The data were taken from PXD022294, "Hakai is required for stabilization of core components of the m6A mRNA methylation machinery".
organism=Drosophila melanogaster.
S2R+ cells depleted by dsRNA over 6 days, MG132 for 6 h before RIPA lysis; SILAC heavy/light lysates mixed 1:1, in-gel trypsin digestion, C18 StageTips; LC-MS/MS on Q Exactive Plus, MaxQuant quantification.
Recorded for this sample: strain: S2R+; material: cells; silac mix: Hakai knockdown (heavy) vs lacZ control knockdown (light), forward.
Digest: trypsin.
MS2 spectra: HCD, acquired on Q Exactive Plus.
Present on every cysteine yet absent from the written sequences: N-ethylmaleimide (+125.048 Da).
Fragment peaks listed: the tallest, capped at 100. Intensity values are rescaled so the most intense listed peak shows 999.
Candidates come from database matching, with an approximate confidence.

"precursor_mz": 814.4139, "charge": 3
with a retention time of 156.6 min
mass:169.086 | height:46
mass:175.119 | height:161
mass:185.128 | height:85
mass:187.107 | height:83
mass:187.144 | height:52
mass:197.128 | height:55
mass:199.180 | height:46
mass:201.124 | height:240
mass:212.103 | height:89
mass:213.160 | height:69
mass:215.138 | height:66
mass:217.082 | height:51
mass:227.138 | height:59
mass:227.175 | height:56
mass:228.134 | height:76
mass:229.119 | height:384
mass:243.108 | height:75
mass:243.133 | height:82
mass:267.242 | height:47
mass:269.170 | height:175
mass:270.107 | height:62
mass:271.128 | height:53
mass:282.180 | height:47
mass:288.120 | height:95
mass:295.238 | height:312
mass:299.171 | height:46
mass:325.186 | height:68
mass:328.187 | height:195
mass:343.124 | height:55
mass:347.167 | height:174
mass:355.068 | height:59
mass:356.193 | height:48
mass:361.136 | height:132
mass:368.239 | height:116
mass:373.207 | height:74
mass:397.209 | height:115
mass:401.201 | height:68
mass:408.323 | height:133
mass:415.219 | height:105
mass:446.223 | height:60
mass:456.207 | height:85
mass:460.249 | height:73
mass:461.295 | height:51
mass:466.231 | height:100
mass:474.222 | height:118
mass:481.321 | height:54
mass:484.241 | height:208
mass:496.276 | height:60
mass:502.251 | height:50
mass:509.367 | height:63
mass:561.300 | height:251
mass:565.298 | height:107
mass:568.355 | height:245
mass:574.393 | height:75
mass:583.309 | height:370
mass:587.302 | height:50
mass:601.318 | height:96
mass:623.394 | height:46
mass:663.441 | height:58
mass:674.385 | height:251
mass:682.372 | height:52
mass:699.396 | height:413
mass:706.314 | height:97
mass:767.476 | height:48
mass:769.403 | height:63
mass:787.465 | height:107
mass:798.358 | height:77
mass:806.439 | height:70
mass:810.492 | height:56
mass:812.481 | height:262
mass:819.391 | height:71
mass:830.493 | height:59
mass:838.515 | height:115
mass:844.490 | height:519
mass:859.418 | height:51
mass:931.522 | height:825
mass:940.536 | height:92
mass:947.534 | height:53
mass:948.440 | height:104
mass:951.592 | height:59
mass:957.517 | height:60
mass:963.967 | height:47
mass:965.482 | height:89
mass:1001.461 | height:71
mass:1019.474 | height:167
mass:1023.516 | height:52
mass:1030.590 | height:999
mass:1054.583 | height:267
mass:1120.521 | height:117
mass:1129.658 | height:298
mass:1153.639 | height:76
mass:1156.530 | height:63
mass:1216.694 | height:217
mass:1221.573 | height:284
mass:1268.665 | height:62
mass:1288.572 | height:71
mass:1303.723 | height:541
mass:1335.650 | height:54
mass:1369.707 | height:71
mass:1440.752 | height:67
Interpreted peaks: 269.170 y2+ +NK[Label:13C(6)15N(2)]; 368.239 y3+ +V; 481.321 y4+ +L; 568.355 y5+ +S; 699.396 y6+ +M; 812.481 y7+ +L; 940.536 y8+ +Q; 1054.583 y9+ +N; 1153.639 y10+ +V; 1268.665 y11+ +D; 1369.707 y12+ +T; 1440.752 y13+ +A; 361.136 b4+; 474.222 b5+ +I; 587.302 b6+ +L; 1001.461 b9+ +NNW; 1288.572 b12+ +ATD; 682.372 y6-NH3+; 343.124 b4-H2O+; 456.207 b5-H2O+; 798.358 b8-NH3+; 1156.530 b11-NH3+; 446.223 a5+; 270.107 internal ATD-H2O; 288.120 internal ATD; 356.193 internal NQL
Top candidate: SASDILNNWATDVNQLMSLVNK[Label:13C(6)15N(2)] (prob. 99%)
PTMs: a heavy SILAC label on K22
Precursor mass error: +2.1 ppm
Explained intensity: 22%
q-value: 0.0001
Species: Drosophila melanogaster
Precursor neutral mass: 2440.220 Da
Order not shown by the fragments: S1-D4, N7-W9, N21-K22